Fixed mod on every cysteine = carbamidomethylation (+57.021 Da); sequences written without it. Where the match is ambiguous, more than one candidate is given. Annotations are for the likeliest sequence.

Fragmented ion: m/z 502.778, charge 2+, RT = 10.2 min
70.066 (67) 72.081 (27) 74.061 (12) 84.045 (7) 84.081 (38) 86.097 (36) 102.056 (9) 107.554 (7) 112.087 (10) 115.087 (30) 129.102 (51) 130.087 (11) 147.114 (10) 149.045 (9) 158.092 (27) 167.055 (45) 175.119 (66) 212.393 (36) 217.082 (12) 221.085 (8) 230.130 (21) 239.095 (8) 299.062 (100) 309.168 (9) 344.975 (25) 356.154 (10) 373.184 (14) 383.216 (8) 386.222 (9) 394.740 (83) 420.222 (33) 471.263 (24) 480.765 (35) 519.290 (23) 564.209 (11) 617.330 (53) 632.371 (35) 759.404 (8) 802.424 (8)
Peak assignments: 394.740 (y7^2+) | 175.119 (y1) | 86.097 (imm. L/I) | 632.371 (y6) | 420.222 (y4) | 158.092 (y1-NH3) | 72.081 (imm. V) | 519.290 (y5) | 373.184 (b3) | 217.082 (b2) | 74.061 (a1) | 356.154 (b3-NH3) | 112.087 (imm. R-NH3) | 386.222 (y7-NH3^2+) | 759.404 (b7)
Top hit: TDRLVSSAR, probability 0.99
Modifications: none; Elemental formula: C40H73N15O15; Cleavages seen: 6 of 8; Stretches of unproven order: T1-D2

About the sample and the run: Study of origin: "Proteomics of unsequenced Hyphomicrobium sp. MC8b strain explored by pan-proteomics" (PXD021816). Sample species: Hyphomicrobium sp. MC8b. Differential label-free shotgun proteomics of the unsequenced dichloromethane-degrading bacterium Hyphomicrobium sp. MC8b grown with dichloromethane or methanol as sole carbon source (five biological replicates each in the study), searched against a pan-proteome database of 13 Hyphomicrobium genomes. The aim was to identify proteins needed for dichloromethane degradation, notably the DcmA dehalogenase. Sample conditions: strain: MC8b; material: cells; medium: mineral minimal medium; time: exponential phase; genome: PRJEB40967. Digest: trypsin. The data come from Q Exactive HF.